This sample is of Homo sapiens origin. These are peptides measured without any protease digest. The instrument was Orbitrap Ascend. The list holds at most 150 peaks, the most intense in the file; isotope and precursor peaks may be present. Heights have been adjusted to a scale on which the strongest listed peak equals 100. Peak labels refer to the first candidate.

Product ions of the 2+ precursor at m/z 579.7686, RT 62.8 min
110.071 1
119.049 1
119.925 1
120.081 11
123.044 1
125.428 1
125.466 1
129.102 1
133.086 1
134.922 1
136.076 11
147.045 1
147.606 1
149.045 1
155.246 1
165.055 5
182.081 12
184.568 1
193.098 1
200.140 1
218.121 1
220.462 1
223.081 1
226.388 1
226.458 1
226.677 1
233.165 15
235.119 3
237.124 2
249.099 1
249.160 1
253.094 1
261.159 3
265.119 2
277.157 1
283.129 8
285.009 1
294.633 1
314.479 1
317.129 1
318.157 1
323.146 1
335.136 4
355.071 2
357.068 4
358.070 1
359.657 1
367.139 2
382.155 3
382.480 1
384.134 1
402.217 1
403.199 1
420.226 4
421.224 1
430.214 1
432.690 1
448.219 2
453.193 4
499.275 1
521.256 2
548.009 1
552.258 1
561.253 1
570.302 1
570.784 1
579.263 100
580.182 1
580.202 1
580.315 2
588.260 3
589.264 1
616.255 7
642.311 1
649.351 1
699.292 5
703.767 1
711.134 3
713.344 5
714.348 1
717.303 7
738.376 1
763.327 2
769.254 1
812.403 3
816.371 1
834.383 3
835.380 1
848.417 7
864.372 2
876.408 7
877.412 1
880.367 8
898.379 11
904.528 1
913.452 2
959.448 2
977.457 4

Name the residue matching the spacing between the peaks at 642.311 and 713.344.
With a residue mass of 71.037, alanine (A) matches the gap of 71.033.

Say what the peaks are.
y1 182.081
y2 283.129
y7 898.379
b2 261.159
b5 642.311
b6 713.344
b7 876.408
b8 977.457
y2-H2O 265.119
y7-CH4SO 834.383
y7-H2O 880.367
b6-CH4SO 649.351
b8-CH4SO 913.452
b8-H2O 959.448
a2 233.165
a7 848.417
internal-PH 235.119
internal-PHM[+15.9949] 382.155
internal-PHM[+15.9949]A 453.193
internal-PHM[+15.9949]AY 616.255
internal-PHM[+15.9949]AYT 717.303
H immonium 110.071
F immonium 120.081
Y immonium 136.076
b6 iso1 714.348
y7-CH4SO iso1 835.380
b7 iso1 877.412

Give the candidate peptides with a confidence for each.
* FLPHM[+15.9949]AYTY, probability 0.99

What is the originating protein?
Zinc finger E-box-binding homeobox 2 (ZEB2, O60315), residues 931 to 939.

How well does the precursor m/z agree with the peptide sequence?
The error is +0.9 ppm, given a calculated m/z of 579.7681.